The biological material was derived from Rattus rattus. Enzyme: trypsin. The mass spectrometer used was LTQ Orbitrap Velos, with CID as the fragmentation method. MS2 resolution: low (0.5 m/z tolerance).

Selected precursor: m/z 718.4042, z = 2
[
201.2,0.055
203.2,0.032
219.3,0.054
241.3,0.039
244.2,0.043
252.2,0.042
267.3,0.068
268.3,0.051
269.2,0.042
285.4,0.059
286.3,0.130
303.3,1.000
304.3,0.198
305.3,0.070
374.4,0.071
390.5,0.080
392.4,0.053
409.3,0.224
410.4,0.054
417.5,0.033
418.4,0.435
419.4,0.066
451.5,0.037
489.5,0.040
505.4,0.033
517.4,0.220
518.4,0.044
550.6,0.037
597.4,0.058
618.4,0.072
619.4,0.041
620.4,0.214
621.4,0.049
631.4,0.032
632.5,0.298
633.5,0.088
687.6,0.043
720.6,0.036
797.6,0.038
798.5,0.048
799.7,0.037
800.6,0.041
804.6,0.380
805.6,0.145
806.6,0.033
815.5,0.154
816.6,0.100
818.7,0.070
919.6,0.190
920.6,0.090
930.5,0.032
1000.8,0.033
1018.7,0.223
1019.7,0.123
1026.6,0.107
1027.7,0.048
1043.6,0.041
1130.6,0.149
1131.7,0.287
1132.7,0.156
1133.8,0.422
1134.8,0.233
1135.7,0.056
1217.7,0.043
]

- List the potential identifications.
  (itraq8)-LVDSVTVDQR
Estimated probability: 0.99

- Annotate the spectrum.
  y2 303.3; b1 or y3 418.4; b8 1133.8; y7 804.6; b3 632.5; b8 13C 1134.8; b7 or y9 1018.7; y4 or b2 517.4; b6 or y8 919.6; y7 13C 805.6; y2-NH3 286.3; b3 13C 633.5; a1 390.5; y5 618.4; b5 818.7; y2-H2O 285.4; b5-H2O 800.6; a2 489.5; b7-H2O 1000.8